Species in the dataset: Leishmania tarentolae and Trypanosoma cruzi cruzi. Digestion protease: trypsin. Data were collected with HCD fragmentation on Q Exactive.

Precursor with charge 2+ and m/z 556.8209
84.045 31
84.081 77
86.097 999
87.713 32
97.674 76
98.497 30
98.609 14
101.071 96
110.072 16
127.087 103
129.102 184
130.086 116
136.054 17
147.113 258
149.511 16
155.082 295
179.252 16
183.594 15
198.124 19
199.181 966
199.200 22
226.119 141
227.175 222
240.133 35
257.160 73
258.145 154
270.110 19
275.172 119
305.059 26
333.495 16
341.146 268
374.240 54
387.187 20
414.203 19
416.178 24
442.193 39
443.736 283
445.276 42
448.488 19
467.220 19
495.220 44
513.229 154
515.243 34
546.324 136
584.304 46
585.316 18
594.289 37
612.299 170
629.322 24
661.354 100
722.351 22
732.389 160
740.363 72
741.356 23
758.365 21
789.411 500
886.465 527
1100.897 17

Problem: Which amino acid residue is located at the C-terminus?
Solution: Lysine, K.

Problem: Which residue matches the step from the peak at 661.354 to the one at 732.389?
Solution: The two peaks differ by 71.035; this matches alanine (A), residue mass 71.037.

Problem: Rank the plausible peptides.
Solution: LIPGADTAVQK, probability 0.99

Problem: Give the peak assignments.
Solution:
mz,ion
147.11,y1
275.17,y2
374.24,y3
445.28,y4
546.32,y5
661.35,y6
732.39,y7
789.41,y8
886.47,y9
443.74,y9^2
227.18,b2
129.10,y1-H2O
130.09,y1-NH3
257.16,y2-H2O
258.15,y2-NH3
199.18,a2
127.09,internal-PG-CO
155.08,internal-PG
226.12,internal-PGA
341.15,internal-PGAD
387.19,internal-DTAV
442.19,internal-PGADT
513.23,internal-PGADTA
84.05,imm. Q-NH3
84.08,imm. K-NH3
86.10,imm. L/I
101.07,imm. Q

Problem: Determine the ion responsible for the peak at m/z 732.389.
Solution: The ion y7 gives the peak at m/z 732.389; it corresponds to the last 7 residues (ADTAVQK), charge 1+.

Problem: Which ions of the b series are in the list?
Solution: b2.

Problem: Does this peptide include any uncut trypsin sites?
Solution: Zero.

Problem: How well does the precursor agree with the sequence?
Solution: The error is +3.2 ppm, given a calculated m/z of 556.8191.